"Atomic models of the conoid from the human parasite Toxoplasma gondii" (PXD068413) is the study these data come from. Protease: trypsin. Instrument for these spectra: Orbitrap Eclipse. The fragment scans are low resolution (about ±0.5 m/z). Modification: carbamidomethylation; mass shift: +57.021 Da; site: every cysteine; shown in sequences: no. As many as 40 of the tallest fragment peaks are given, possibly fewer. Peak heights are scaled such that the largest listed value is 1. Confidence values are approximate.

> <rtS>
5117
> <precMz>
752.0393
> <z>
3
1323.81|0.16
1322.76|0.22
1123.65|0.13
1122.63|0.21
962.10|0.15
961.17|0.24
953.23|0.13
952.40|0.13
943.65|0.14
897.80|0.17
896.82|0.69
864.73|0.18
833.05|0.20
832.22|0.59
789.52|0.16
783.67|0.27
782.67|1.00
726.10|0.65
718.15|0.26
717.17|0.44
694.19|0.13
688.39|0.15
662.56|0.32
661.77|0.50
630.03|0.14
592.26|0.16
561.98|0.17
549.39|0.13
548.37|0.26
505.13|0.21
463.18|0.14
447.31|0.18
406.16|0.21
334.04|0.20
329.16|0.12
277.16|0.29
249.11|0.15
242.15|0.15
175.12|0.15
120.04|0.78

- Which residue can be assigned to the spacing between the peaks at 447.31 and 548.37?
  Delta = 101.06; match: threonine (T) (residue mass 101.05).

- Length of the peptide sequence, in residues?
  It has 20 residues.

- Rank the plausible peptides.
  {"ADFEEVLQSLDAM[Oxidation]QITGSKR": 0.99}

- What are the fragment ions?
  175.12 [y1] | 447.31 [y4] | 548.37 [y5] | 789.52 [y7] | 1122.63 [y10] | 561.98 [y10++] | 1322.76 [y12] | 661.77 [y12++] | 726.10 [y13++] | 782.67 [y14++] | 832.22 [y15++] | 896.82 [y16++] | 961.17 [y17++] | 463.18 [b4] | 592.26 [b5] | 120.04 [imm(F)] | 1123.65 [y10 M+1] | 1323.81 [y12 M+1]

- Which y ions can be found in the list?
  y1, y4, y5, y7, y10, y12, y13, y14, y15, y16 and y17.

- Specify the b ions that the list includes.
  b4 and b5.

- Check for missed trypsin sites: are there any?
  1 left uncut: after K19.